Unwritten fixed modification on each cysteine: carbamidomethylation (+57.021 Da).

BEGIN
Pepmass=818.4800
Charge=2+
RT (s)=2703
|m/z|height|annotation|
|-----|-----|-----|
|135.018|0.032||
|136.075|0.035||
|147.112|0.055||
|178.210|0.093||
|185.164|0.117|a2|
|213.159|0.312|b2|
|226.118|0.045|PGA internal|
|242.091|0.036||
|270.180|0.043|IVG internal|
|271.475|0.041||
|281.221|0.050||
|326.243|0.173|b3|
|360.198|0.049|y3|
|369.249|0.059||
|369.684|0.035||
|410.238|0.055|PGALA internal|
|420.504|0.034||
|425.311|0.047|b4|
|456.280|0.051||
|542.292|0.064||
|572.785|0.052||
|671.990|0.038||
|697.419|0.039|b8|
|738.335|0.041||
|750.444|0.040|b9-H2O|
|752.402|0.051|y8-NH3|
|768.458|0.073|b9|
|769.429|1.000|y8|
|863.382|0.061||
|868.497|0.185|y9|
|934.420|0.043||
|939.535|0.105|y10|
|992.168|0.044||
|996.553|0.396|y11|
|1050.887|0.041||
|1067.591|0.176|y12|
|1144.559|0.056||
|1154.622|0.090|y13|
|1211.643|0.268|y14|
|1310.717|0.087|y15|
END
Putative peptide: VLIVGSAGAVPGALAGQR
Estimated probability: 0.99
Elemental formula: C72H126N22O21 | Error: -0.8 ppm | Matched intensity: 78% | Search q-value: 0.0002 | Protein match: Metallo-beta-lactamase superfamily protein (MSMEG_6071, A0R555) | Organism: Mycolicibacterium smegmatis | Measured neutral mass: 1634.945 Da | Residues the ladder does not order: V1-L2, P11-A15, G16-R18

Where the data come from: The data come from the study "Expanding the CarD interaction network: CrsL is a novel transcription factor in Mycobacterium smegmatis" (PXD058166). Source organism: Mycolicibacterium smegmatis. Experimental condition: material: cells; genotype: CarD-FLAG; treatment: anhydrotetracycline induction; dose: 1 ng/mL anhydrotetracycline; time: stationary phase (24 h); medium: Middlebrook 7H9 with 0.2% glycerol and 0.05% Tween 80; extract: anti-FLAG immunoprecipitation eluate. Enzymatic digestion was performed using trypsin. Spectra were recorded on Orbitrap Fusion Lumos using HCD fragmentation.